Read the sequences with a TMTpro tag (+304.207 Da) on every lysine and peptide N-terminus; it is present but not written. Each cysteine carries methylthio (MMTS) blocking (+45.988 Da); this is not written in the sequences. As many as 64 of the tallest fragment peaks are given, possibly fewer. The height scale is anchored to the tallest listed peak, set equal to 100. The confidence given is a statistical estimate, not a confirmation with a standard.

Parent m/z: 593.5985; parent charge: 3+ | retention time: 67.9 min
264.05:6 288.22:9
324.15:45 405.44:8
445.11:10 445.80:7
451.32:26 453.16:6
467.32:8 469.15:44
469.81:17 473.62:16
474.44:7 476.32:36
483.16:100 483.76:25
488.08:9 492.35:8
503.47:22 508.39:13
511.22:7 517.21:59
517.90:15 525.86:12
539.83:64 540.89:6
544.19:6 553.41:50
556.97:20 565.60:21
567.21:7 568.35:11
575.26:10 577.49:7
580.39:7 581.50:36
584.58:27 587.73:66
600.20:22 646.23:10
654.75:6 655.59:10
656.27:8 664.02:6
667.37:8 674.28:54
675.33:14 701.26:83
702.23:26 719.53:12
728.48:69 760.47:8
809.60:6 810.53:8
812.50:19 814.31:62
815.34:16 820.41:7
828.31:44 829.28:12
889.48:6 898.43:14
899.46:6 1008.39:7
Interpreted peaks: {"324.15": "y2", "453.16": "y3", "600.20": "y4", "701.26": "y5", "814.31": "y6", "476.32": "y7++", "1008.39": "y8", "553.41": "y9++", "511.22": "b2", "674.28": "b3", "828.31": "b5", "539.83": "b7++", "664.02": "b9++", "728.48": "b10++", "467.32": "y7-H2O++", "544.19": "y9-H2O++", "656.27": "b3-H2O", "581.50": "b8-H2O++", "719.53": "b10-H2O++", "646.23": "a3", "483.16": "b6++ or a2", "587.73": "p-H2O+++", "675.33": "b3 M+1", "702.23": "y5 M+1", "815.34": "y6 M+1", "829.28": "b5 M+1"}
Rank 1: CGYPGHLTFECR
How sure: confident
PTMs: only the fixed ones
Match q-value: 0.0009
Protein: Protein SREK1IP1 (SREK1IP1, Q8N9Q2)
Species: Homo sapiens
Stretches of unproven order: C1-G2, C11-R12

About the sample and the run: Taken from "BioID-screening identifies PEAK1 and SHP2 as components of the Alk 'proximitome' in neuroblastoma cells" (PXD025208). Species sampled: Homo sapiens. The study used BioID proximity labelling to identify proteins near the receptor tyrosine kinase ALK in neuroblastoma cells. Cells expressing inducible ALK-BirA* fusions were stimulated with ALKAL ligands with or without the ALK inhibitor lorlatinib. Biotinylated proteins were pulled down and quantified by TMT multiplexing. Experimental condition: strain: neuroblastoma cell line expressing inducible ALK-BirA*; material: cells; extract: streptavidin pull-down of biotinylated proteins. Proteolysis was carried out with trypsin. Spectra were acquired by CID fragmentation; the instrument was Orbitrap Fusion Lumos. Low-resolution MS/MS; allow 0.5 m/z on fragment masses.